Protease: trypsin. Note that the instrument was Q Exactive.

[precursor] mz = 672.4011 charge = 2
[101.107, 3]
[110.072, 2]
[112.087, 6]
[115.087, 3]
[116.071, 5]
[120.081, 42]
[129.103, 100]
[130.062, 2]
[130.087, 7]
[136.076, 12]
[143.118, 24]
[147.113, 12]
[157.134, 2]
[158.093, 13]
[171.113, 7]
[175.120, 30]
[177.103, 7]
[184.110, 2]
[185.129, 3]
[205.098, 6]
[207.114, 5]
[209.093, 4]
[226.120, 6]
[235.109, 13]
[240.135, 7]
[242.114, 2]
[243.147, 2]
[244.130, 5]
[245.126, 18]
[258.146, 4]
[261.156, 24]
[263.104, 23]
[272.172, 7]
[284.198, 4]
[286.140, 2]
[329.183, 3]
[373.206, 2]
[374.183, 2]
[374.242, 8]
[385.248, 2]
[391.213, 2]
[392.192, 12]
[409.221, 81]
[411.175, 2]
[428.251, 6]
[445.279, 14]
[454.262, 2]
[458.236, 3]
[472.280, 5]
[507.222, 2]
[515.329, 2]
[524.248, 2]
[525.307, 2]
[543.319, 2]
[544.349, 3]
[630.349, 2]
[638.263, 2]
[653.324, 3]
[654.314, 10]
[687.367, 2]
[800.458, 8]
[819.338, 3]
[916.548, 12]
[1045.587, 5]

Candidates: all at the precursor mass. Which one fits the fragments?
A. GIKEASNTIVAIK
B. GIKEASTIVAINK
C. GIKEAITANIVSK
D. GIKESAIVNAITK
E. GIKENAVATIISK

Best fit: B
How many b and y ions does each candidate match? 5 for A, 11 for B, 5 for C, 5 for D and 5 for E.

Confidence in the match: high, 99%
Annotation:
101.107  immonium K
129.103  y1-H2O
130.087  y1-NH3
143.118  a2
147.113  y1
171.113  b2
243.147  y2-H2O
244.130  y2-NH3
261.156  y2
284.198  int. IVA
329.183  int. KEA
373.206  int. ASTI
374.242  y3
385.248  int. TIVA
428.251  b4
445.279  y4
544.349  y5
687.367  b7
800.458  b8
916.548  y9
1045.587  y10